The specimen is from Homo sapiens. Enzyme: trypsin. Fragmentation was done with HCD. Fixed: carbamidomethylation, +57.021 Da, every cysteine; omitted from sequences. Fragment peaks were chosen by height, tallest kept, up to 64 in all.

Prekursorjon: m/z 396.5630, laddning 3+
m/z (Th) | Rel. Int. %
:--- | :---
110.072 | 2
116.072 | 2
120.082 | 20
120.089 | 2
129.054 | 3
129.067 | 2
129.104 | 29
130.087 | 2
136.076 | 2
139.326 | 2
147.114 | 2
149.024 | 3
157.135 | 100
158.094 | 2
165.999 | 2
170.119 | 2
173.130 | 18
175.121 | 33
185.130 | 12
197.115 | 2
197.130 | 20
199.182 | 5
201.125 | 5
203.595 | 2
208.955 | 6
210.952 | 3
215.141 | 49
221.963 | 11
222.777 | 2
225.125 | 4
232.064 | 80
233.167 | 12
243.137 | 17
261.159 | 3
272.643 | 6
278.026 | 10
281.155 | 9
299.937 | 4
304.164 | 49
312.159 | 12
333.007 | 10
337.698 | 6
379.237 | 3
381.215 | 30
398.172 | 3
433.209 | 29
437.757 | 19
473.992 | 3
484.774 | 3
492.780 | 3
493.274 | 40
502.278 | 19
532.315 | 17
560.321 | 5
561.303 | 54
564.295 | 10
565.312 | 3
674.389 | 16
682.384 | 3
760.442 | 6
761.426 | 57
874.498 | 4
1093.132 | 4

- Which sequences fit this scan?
  AIELSLKEQ(+0.98)R, confident, 99%

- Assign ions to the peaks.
  y1 175.121 | y2 304.164 | y3 433.209 | y4 561.303 | y4^2+ 281.155 | y5 674.389 | y5^2+ 337.698 | y6 761.426 | y6^2+ 381.215 | y7^2+ 437.757 | y8^2+ 502.278 | b2 185.130 | y1-NH3 158.094 | y4-NH3^2+ 272.643 | y8-H2O^2+ 493.274 | a2 157.135 | int. LS-CO 173.130 | int. LS 201.125 | int. IE-CO 215.141 | int. IE-H2O 225.125 | int. IE 243.137

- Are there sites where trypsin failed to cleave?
  1 found, after K7.

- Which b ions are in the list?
  b2.

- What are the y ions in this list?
  y1, y2, y3, y4, y5, y6, y7 and y8.